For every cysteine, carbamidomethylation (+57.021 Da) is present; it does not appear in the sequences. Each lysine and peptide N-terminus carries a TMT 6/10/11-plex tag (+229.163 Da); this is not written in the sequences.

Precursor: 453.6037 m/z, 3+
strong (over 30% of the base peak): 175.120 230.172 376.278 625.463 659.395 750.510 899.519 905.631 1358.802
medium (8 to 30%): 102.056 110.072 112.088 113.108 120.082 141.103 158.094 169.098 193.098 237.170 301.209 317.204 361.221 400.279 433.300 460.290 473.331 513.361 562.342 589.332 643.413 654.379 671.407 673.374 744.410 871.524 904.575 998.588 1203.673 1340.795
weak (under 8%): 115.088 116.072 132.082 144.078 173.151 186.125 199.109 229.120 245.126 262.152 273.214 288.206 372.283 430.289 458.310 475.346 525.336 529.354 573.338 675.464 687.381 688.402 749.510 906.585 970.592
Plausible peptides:
1. RGVEVEVVSR | 0.99
Modified residues: only the fixed ones | Chemical formula: C55[13C]4H104N17[15N]O18 | Calculated mass: 1357.7881 Da | Mass error: +0.9 ppm | Share of listed intensity explained: 37% | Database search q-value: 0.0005 | Source protein: Periplasmic nitrate reductase (napA, P39185) | Residues: 763-772 | Neutral mass: 1357.789 Da | Order not fixed by the main ion series: R1-E4
Labelled peaks: parent 1358.802; tag ion 230.172; b6 899.519; y1 175.120; b4 671.407; a4 643.413; b7 998.588; imm. E 102.056; y5 589.332; y4 460.290; b4-NH3 654.379; y1-NH3 158.094; y3 361.221; imm. R-NH3 112.088; a6 871.524; b3-NH3 525.336; y6 688.402; y2-NH3 245.126; y2 262.152; a7 970.592

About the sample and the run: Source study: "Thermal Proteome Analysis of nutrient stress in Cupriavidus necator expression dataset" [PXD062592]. The sample under study is from Cupriavidus necator H16. The sample: strain: H16; material: cells. The protease here was trypsin. The instrument in this experiment was Q Exactive. These are deconvoluted peaks, so an ion of higher charge, the precursor included, can appear at its 1+ m/z.